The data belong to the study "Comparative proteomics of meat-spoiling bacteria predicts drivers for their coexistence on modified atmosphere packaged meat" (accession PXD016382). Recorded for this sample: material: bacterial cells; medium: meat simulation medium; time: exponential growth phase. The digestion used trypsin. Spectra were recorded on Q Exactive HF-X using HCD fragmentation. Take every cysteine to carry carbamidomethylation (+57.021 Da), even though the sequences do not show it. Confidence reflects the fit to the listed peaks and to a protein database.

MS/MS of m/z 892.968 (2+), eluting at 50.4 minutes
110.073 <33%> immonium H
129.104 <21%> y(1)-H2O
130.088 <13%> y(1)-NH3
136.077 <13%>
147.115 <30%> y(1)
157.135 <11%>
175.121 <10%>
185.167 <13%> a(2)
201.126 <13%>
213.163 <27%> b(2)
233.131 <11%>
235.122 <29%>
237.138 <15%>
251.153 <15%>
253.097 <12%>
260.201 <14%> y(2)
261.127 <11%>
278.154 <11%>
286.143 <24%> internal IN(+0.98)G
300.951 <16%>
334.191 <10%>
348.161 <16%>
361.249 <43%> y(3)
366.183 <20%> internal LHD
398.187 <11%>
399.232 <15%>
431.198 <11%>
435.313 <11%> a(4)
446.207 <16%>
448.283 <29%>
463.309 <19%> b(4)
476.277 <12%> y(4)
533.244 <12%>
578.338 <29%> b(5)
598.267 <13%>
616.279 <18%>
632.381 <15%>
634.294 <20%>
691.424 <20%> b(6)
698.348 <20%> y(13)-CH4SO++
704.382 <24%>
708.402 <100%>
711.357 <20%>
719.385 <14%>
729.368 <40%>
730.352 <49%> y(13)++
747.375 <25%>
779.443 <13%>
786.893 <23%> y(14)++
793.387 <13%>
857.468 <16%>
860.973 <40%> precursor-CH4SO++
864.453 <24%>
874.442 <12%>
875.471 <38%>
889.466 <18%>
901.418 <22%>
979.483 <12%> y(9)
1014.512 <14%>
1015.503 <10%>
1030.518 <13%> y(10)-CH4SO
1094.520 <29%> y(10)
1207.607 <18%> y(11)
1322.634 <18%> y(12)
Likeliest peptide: LVLHDIN(+0.98)GDM(+15.99)LADTLK (98%)
Modifications: deamidation on N7 and oxidation on M10
Chemical formula: C77H129N19O27S
Share of listed intensity explained: 42%
Order taken from the database: L1-V2, G8-A12